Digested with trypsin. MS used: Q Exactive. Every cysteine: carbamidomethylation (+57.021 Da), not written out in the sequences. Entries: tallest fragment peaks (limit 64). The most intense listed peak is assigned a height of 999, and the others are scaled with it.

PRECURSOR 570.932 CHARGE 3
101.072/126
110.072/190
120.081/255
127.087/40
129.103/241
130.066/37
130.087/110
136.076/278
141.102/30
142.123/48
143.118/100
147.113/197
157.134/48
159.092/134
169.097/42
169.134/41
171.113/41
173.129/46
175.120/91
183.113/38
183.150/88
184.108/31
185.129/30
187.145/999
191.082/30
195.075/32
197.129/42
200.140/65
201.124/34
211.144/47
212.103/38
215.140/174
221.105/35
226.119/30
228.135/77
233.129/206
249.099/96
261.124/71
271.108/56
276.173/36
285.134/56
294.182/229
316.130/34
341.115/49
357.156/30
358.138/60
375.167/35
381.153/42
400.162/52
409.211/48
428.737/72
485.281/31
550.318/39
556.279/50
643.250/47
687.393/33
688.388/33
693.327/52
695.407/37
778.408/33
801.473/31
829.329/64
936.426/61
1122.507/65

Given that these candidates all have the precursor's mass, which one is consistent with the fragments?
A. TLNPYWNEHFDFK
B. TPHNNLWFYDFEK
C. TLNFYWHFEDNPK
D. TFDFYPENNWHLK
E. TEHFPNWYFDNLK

Select A (TLNPYWNEHFDFK). Matched fragment ions of the b and y series: 7 for A, 1 for B, 2 for C, 1 for D and 1 for E.

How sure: high, 99%
Peak identities: 110.072 is immonium H, 120.081 is immonium F, 129.103 is y(1)-H2O, 130.087 is y(1)-NH3, 136.076 is immonium Y, 147.113 is y(1), 159.092 is immonium W, 184.108 is internal NP-CO, 187.145 is a(2), 197.129 is b(2)-H2O, 200.140 is internal LN-CO, 212.103 is internal NP, 215.140 is b(2), 228.135 is internal LN, 233.129 is internal PY-CO, 261.124 is internal PY, 276.173 is y(2)-H2O, 285.134 is internal HF, 294.182 is y(2), 375.167 is internal NPY, 381.153 is internal NEH, 400.162 is internal HFD, 409.211 is y(3), 556.279 is y(4), 936.426 is y(7), 1122.507 is y(8)